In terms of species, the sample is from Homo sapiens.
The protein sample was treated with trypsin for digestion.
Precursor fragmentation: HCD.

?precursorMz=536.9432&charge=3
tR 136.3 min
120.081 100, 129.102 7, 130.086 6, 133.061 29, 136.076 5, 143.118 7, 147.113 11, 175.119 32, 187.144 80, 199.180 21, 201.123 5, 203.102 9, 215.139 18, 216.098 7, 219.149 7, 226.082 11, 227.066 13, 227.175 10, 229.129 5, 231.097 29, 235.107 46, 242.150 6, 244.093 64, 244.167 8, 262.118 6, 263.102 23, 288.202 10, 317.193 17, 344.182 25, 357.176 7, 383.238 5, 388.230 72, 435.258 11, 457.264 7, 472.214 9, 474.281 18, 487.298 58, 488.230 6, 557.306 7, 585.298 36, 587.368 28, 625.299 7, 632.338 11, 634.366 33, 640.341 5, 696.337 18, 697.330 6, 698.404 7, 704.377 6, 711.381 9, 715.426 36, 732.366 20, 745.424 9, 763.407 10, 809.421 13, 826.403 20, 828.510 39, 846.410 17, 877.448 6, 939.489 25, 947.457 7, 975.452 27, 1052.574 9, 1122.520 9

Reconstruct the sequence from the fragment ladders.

Precursor neutral mass is 1607.808 Da (m/z 536.9432, charge state 3+).

Starting from water plus a proton (19.018), the y series reads from the C-terminus:
y1 175.119: +156.101 = R
y3 317.193: +142.074 = tentatively A + A
y4 388.230: +71.037 = A
y5 487.298: +99.068 = V
y6 634.366: +147.068 = F
y7 763.407: +129.041 = E
y8 877.448: +114.041 = N
From the last y ion up to MH+: 731.37 = an unassigned stretch

Stepping through the b ions from the N-terminus, beginning from a proton (1.007):
b? 472.214: +471.207 = an unassigned stretch
b? 585.298: +113.084 = L/I
b? 732.366: +147.068 = F
b? 846.410: +114.044 = N
b? 975.452: +129.042 = E
b? 1122.520: +147.068 = F

Sequence with mass gaps: (471.207 Da)LFNEFVA(142.074 Da)R. Each L may be isoleucine.

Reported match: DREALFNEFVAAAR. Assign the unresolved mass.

The gap of 471.207 is DREA, calculated 471.208.
The gap of 142.074 is AA, calculated 142.074.
The whole peptide comes to 1607.806 Da, against 1607.808 measured.

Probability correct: 99%
Fragment ions: F immonium at 120.08, y1 at 175.12, y2-NH3 at 229.13, internal VAA at 242.15, y3 at 317.19, y4 at 388.23, b4 at 472.21, y5 at 487.30, b8++ at 488.23, a5 at 557.31, b5 at 585.30, y6 at 634.37, a6 at 704.38, b6 at 732.37, y7 at 763.41, b7 at 846.41, y8 at 877.45, a8 at 947.46, b8 at 975.45, b9 at 1122.52
Further peaks fit a co-eluting peptide: DQLQLWIR, charge 2, m/z 536.30; its peaks: b2 at 244.09, y2 at 288.20, b3 at 357.18, y3 at 474.28, y4 at 587.37, y5 at 715.43, y6 at 828.51